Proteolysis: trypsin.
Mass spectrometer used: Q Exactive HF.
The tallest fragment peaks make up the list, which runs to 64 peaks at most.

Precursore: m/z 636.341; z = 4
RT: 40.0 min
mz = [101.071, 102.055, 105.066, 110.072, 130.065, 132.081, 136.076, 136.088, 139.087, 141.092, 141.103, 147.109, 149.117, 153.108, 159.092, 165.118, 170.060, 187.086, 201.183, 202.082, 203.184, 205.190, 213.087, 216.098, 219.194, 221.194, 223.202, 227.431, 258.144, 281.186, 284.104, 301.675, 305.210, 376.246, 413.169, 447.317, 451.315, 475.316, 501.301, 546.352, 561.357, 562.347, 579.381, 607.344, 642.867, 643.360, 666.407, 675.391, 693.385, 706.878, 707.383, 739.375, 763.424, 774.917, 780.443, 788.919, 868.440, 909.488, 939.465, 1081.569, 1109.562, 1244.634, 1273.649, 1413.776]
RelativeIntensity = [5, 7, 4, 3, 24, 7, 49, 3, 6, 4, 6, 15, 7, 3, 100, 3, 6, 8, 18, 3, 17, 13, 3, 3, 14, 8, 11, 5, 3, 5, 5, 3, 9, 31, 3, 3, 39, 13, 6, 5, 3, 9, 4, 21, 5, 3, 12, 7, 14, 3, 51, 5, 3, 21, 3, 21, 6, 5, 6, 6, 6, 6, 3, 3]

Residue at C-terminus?
The residue is lysine (K).

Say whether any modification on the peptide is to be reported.
Yes, it is modified: an iTRAQ 8-plex tag on the N-terminus and an iTRAQ 8-plex tag on K17.

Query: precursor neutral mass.
Applying (m/z − 1.00728) × 4 yields 2541.335 Da.

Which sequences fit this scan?
(+304.21)-AVAELGRPDAEYWNSQK(+304.21)
Conf.: very strong, 99%

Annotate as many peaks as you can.
159.092 is imm(W), 707.383 is b11^2, 136.076 is imm(Y), 451.315 is y1, 376.246 is b1, 607.344 is b9^2, 788.919 is b12^2, 475.316 is b2, 666.407 is y3, 562.347 is y2-NH3, 305.210 is cleaved tag, 675.391 is b4, 102.055 is imm(E), 501.301 is b7^2, 101.071 is imm(Q), 642.867 is b10^2, 546.352 is b3, 579.381 is y2, 780.443 is y4, 1413.776 is b11, 447.317 is a2, 213.087 is internal PD, 763.424 is y4-NH3, 216.098 is internal SQ, 202.082 is internal NS

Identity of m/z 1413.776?
The signal at m/z 1413.776 is annotated b11: the first 11 residues (AVAELGRPDAE), charge 1+.

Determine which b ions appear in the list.
b1, b2, b3, b4, b7, b9, b10, b11 and b12.